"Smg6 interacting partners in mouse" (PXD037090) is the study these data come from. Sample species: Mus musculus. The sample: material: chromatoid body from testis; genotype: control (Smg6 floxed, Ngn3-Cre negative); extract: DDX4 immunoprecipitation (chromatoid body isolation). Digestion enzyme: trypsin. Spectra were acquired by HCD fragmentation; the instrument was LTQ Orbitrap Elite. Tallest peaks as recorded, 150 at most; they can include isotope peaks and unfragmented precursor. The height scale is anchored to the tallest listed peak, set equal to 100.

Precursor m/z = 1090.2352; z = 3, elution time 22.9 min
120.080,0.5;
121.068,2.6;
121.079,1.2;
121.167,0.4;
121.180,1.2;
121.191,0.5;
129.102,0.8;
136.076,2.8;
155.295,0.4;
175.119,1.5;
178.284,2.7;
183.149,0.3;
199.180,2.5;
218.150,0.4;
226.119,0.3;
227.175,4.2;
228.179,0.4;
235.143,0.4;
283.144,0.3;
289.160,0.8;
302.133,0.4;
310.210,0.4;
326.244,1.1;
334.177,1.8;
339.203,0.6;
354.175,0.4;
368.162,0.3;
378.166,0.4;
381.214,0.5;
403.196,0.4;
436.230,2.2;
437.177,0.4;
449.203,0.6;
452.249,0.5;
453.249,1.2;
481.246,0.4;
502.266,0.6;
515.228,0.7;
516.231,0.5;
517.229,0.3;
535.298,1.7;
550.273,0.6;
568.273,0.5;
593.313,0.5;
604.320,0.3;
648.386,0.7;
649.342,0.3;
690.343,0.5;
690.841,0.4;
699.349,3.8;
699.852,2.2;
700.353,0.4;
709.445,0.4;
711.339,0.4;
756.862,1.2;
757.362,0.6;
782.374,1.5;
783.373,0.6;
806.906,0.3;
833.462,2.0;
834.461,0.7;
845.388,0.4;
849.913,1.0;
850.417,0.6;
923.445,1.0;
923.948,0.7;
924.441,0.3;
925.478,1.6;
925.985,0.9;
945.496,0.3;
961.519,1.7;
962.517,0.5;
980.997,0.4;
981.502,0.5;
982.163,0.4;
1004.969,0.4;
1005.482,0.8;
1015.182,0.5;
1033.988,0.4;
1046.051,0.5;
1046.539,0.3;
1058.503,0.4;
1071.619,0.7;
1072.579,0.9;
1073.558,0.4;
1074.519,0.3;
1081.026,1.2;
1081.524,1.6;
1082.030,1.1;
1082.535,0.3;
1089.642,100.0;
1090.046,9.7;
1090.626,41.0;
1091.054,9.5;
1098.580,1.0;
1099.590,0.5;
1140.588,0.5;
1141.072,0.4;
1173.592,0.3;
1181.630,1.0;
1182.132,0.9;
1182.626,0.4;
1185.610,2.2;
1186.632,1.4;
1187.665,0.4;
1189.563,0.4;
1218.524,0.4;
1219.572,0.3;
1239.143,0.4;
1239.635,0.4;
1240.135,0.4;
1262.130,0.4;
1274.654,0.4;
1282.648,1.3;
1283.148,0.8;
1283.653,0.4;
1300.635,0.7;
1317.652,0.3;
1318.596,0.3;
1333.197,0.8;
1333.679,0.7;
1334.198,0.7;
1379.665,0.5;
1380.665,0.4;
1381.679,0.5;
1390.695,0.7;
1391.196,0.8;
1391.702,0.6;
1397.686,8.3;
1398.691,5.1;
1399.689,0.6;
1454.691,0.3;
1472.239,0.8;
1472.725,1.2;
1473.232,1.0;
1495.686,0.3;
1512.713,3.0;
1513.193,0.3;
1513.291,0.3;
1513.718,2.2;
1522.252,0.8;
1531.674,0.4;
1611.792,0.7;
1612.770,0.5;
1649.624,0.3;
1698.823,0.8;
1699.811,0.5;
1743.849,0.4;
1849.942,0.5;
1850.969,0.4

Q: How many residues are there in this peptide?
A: Residue count: 29.

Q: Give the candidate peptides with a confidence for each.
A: LLVYDTSDGTLLQPLKGHKDTVYC(cam)VAYAK - 99%

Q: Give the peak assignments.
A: 129.102 y1-H2O; 136.076 immonium Y; 199.180 a2; 218.150 y2; 227.175 b2; 228.179 b2 isotope; 326.244 b3; 334.177 internal-VAY; 339.203 internal-LQP; 378.166 internal-VYD; 381.214 y3; 452.249 y4; 711.339 y6; 925.478 y16^2; 925.985 y16^2 isotope; 980.997 y17-NH3^2; 981.502 y17-NH3^2 isotope; 1046.051 y18^2; 1074.519 y9; 1181.630 y21^2; 1182.132 y21^2 isotope; 1182.626 y21^2 2nd isotope; 1189.563 y10; 1239.143 y22^2; 1239.635 y22^2 isotope; 1240.135 y22^2 2nd isotope; 1282.648 y23^2; 1283.148 y23^2 isotope; 1283.653 y23^2 2nd isotope; 1300.635 y11-NH3; 1317.652 y11; 1333.197 y24^2; 1381.679 y25-H2O^2; 1390.695 y25^2; 1391.196 y25^2 isotope; 1391.702 y25^2 2nd isotope; 1454.691 y12; 1472.239 y26^2; 1849.942 y16

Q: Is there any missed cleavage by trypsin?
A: missed=2; after K16 and K19.

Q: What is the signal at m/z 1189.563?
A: The identity of the m/z 1189.563 peak is y10: the last 10 residues (DTVYCVAYAK), charge 1+.